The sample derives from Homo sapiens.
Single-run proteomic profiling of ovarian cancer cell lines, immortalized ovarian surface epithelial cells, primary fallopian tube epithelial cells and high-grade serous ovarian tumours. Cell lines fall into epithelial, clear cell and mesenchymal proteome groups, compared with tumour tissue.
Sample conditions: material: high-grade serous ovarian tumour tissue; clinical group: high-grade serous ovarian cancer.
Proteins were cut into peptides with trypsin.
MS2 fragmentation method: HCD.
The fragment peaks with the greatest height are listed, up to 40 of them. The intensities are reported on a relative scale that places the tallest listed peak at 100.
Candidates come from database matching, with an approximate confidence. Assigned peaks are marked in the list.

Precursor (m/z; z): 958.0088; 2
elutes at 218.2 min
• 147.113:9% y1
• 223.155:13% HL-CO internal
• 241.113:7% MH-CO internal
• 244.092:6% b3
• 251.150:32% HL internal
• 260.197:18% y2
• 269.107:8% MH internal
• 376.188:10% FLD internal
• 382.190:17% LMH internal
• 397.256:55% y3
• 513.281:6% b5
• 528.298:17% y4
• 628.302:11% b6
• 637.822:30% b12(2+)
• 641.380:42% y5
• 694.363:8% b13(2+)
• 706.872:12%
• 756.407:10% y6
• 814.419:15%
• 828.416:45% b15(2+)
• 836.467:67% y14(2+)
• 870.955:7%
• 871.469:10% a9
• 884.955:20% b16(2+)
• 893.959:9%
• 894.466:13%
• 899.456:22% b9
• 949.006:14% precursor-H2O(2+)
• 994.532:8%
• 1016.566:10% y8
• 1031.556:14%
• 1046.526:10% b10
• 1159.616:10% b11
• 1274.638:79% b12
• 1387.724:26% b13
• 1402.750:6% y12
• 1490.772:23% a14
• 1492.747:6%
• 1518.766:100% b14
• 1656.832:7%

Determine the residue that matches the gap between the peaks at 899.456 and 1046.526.
Here the gap is 147.070, a match for phenylalanine (F) with its residue mass of 147.068.

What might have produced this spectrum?
AGDLRDTGIFLDLMHLK - 99%

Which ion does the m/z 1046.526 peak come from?
Peak m/z 1046.526 -> b10: the first 10 residues (AGDLRDTGIF), charge 1+.

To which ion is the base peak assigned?
Identity of m/z 1518.766: b14 - the first 14 residues (AGDLRDTGIFLDLM), charge 1+.